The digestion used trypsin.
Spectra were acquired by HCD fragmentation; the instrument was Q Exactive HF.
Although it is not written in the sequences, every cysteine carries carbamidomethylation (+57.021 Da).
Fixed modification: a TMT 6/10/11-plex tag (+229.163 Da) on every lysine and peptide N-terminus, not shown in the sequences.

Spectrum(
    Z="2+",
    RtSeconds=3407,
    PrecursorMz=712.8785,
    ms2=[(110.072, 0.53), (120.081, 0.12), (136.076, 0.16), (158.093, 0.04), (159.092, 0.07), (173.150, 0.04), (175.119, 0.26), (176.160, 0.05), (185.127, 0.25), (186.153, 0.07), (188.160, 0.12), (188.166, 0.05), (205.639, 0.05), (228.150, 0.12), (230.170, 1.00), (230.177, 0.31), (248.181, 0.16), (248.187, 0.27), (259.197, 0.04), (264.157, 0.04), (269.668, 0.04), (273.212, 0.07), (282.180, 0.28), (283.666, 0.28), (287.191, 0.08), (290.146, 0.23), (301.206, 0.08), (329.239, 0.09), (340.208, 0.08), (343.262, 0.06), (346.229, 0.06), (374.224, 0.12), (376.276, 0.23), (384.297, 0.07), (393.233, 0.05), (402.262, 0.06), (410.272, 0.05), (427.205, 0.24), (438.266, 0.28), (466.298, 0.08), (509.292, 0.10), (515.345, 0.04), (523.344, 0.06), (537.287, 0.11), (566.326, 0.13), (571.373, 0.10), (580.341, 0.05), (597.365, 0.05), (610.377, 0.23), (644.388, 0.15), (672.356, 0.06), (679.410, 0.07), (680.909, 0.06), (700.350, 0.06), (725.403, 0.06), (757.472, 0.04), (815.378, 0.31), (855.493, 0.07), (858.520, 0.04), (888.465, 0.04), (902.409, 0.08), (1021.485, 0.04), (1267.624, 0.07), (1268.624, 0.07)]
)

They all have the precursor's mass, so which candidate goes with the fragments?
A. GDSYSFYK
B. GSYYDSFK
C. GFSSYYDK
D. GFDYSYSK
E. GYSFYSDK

GSYYDSFK, candidate B. A count of matched b and y ions gives 2 for A, 11 for B, 2 for C, 2 for D and 4 for E.

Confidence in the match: near certain, 99%
Fragment annotation:
ion	m/z
y1	376.28
y2	523.34
y3	610.38
y4	725.40
y5	888.47
b1	287.19
b2	374.22
b3	537.29
b4	700.35
b5	815.38
b6	902.41
a1	259.20
a2	346.23
a3	509.29
a4	672.36
imm. F	120.08
imm. Y	136.08
intact tag	230.17